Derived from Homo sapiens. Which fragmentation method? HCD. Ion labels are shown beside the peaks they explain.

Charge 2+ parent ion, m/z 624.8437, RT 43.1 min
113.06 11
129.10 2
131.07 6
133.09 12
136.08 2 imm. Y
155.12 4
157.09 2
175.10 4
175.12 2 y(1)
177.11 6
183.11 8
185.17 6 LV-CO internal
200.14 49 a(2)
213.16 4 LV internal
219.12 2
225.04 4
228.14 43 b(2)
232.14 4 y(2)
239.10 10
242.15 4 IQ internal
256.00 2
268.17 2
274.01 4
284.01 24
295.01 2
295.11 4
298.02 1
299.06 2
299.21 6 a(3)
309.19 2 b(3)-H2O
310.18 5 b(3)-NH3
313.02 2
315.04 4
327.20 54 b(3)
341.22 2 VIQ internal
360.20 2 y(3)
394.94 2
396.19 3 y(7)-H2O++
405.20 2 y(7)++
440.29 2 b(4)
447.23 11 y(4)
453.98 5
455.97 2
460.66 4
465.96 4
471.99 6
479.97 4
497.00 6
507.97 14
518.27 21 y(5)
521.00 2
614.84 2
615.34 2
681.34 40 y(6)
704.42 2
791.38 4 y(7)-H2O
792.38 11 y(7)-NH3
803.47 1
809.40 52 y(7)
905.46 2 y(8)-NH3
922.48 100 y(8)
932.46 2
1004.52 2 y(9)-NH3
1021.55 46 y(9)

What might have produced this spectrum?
{"NLVIQYASQGR": "confident, 99%"}

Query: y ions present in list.
y1, y2, y3, y4, y5, y6, y7, y8 and y9.

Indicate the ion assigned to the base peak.
m/z 922.48 represents y(8), namely the last 8 residues (IQYASQGR), charge 1+.

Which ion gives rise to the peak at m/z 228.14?
It is b(2) at m/z 228.14: the first 2 residues (NL), charge 1+.

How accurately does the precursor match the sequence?
Calculated m/z: 624.8384; error: +8.5 ppm.